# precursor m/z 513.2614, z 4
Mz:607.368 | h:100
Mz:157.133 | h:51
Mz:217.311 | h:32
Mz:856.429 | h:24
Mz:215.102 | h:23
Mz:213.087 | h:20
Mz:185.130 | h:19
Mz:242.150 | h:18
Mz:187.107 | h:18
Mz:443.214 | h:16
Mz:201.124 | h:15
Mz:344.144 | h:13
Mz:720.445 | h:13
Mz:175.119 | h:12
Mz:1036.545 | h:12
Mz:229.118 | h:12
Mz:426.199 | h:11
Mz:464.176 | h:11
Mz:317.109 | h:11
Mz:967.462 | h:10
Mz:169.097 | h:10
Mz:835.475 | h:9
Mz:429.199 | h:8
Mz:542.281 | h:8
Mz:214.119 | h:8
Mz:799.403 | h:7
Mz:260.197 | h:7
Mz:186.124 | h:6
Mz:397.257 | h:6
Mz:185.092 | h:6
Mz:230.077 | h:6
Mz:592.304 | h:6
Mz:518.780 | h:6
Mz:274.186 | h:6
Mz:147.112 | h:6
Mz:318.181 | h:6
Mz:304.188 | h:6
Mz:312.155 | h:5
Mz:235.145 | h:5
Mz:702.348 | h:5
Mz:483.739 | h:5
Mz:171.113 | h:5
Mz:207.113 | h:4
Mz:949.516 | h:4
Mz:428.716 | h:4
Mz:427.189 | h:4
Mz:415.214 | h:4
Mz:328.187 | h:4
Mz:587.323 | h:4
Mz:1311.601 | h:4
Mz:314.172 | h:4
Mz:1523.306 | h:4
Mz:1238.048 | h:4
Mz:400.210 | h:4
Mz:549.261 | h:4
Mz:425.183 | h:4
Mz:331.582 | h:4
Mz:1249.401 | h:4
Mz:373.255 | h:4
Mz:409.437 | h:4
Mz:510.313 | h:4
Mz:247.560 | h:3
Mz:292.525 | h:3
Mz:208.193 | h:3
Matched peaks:
* 147.11 = y1 +K
* 260.20 = y2 +L
* 397.26 = y3 +H
* 587.32 = y4 +W[Trp->Kynurenin]
* 702.35 = y5 +D
* 799.40 = y6 +P
* 400.21 = y6²⁺
* 856.43 = y7 +G
* 428.72 = y7²⁺
* 215.10 = b2 +VD
* 328.19 = b3 +I
* 443.21 = b4 +D
* 542.28 = b5 +V
* 967.46 = b9
* 483.74 = y8-H2O²⁺
* 187.11 = a2
* 312.16 = internal DVP
* 344.14 = internal DID
* 426.20 = internal PDVN
Sequence: VDIDVPDVNVQGPDW[Trp->Kynurenin]HLK, probability 90%
Elemental formula: C91H140N24O30; Calculated monoisotopic mass: 2049.0167 Da; Mass error: -0.1 ppm; Matched intensity: 27%; Neutral mass: 2049.016 Da

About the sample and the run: The sample derives from Homo sapiens. Sample conditions: material: cells; extract: streptavidin pull-down of biotinylated proteins. Proteolytic enzyme: trypsin. Analysis was carried out on Q Exactive HF. Fragment m/z values are singly charged equivalents where a charge could be assigned, and as recorded otherwise.